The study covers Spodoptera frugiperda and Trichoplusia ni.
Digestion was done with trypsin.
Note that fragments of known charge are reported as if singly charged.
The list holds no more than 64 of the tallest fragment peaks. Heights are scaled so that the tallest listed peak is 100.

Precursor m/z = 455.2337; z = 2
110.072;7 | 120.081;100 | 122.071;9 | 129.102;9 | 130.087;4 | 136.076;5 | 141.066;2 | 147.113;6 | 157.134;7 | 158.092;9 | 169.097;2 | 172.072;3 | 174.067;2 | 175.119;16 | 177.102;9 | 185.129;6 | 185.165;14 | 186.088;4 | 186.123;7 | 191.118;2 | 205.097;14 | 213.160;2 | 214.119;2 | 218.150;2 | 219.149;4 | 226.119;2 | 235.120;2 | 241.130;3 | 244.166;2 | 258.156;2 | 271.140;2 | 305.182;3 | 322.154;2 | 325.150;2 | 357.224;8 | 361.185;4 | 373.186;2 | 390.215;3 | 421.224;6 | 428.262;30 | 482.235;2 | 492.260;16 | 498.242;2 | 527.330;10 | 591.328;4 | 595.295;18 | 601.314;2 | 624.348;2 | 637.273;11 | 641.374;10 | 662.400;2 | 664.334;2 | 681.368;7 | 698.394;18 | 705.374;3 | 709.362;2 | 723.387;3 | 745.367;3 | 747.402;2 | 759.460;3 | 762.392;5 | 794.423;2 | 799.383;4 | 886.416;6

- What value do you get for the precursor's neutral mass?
  The neutral mass is 908.453 Da, from (m/z − 1.00728) × 2.

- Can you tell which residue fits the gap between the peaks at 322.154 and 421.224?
  Peak-to-peak difference 99.070; matches valine (V), residue mass 99.068.

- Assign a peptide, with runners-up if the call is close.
  1. FGNVAVM(+15.99)R	99%

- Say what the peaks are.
  175.119 = y1 +R; 322.154 = y2 +M(+15.99); 421.224 = y3 +V; 492.260 = y4 +A; 591.328 = y5 +V; 705.374 = y6 +N; 762.392 = y7 +G; 205.097 = b2 +FG; 158.092 = y1-17; 258.156 = y2-64; 357.224 = y3-64; 428.262 = y4-64; 527.330 = y5-64; 641.374 = y6-64; 698.394 = y7-64; 745.367 = y7-17; 373.186 = y7-17^2; 177.102 = a2; 172.072 = int(GN); 186.123 = int(NV-28); 214.119 = int(NV); 271.140 = int(GNV); 120.081 = F immonium

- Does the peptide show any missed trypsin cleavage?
  None.